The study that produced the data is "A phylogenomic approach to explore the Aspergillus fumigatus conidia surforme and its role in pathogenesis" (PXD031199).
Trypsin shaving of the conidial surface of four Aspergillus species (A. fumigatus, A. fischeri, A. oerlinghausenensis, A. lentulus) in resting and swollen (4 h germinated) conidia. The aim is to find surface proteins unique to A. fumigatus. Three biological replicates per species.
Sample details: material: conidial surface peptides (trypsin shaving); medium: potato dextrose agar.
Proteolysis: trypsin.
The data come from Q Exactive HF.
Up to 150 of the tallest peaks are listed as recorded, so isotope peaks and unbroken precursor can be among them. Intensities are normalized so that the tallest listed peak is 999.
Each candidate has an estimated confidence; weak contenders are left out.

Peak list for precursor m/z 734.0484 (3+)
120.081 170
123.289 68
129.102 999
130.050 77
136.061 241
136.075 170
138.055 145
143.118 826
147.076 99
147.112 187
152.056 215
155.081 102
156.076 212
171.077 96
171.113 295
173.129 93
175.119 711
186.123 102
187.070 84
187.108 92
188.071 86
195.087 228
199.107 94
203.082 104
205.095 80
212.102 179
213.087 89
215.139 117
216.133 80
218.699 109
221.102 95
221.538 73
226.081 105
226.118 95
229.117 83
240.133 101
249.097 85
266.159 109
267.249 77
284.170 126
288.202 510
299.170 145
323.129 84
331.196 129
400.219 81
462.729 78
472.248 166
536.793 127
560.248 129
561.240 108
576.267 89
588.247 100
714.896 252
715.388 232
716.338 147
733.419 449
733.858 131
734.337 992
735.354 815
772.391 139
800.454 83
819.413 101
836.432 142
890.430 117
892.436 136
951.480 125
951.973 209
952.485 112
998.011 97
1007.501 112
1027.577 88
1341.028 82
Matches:
1. AVQTEQDKLDQKRNEEIR [confident]
PTMs: none
Monoisotopic mass: 2199.1244 Da
Error: -0.5 ppm
Intensity explained: 26%
Backbone bonds with an ion: 9 of 17
Precursor neutral mass: 2199.123 Da
Stretches of unproven order: A1-V2, Q6-D7, K8-D10, Q11-E15
Ions assigned: y1 = 175.12; y2 = 288.20; y8(2+) = 536.79; y11(2+) = 714.90; y13(2+) = 836.43; y15(2+) = 951.48; b2 = 171.11; b3 = 299.17; b4 = 400.22; b15(2+) = 892.44; b14-NH3(2+) = 819.41; a2 = 143.12